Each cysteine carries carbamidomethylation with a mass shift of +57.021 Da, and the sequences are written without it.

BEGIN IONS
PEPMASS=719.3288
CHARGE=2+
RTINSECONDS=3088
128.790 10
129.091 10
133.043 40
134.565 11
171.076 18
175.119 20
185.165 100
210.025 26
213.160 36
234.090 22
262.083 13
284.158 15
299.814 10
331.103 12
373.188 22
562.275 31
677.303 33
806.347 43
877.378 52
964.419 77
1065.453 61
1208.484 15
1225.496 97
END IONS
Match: VICTSAEDCQVR, 0.99
Modifications: only the fixed ones
Theoretical neutral mass: 1436.6388 Da
Precursor mass error: +3.0 ppm
Explained intensity: 81%
Residues whose order the peaks leave open: V1-I2, C9-V11
Fragment assignments:
| m/z | ion |
|---|---|
| 133.043 | C(cam) immonium |
| 175.119 | y1 |
| 185.165 | a2 |
| 213.160 | b2 |
| 373.188 | b3 |
| 562.275 | y4 |
| 677.303 | y5 |
| 806.347 | y6 |
| 877.378 | y7 |
| 964.419 | y8 |
| 1065.453 | y9 |
| 1208.484 | y10-NH3 |
| 1225.496 | y10 |

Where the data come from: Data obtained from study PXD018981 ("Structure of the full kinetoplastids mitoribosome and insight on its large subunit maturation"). Species listed for the study: Leishmania tarentolae and Trypanosoma cruzi cruzi. Protease used: trypsin. Instrument: Q Exactive.